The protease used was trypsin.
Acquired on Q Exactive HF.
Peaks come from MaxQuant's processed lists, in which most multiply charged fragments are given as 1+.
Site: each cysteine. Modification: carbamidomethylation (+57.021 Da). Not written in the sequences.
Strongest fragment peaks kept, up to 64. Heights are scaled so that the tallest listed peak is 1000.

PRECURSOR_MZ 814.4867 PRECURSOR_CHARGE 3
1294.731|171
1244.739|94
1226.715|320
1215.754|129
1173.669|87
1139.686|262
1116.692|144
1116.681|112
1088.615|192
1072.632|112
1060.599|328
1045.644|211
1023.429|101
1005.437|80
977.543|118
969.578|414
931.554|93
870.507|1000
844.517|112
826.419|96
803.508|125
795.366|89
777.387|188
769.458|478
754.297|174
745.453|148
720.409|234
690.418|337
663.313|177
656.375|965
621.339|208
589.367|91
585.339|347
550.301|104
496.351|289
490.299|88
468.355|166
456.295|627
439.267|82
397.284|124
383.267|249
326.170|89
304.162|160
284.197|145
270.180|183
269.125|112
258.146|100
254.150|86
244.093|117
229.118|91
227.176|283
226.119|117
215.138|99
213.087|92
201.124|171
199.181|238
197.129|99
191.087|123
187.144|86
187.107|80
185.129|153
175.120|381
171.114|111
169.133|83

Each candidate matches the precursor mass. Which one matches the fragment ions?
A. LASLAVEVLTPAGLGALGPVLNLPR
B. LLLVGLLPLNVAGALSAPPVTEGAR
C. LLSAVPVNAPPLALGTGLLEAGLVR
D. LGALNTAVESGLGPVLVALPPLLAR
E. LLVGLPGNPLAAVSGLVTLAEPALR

Candidate E. The counts of b and y ions that match are 2 for A, 3 for B, 2 for C, 2 for D and 15 for E.

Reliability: 99%
Ion assignments:
  171.114 int(GL)
  175.120 y1
  185.129 int(LA)
  187.107 int(VS)
  187.144 int(TL-CO)
  197.129 int(TL-H2O)
  199.181 a2
  201.124 int(VT)
  215.138 int(TL)
  227.176 b2
  258.146 int(AVS)
  269.125 int(PGN)
  270.180 int(LVG)
  383.267 b4
  439.267 y4-NH3
  456.295 y4
  468.355 a5
  496.351 b5
  550.301 int(PGNPLA)
  585.339 y5
  656.375 y6
  769.458 y7
  870.507 y8
  969.578 y9
  1045.644 b11
  1116.681 b12
  1139.686 y11
  1215.754 b13
  1226.715 y12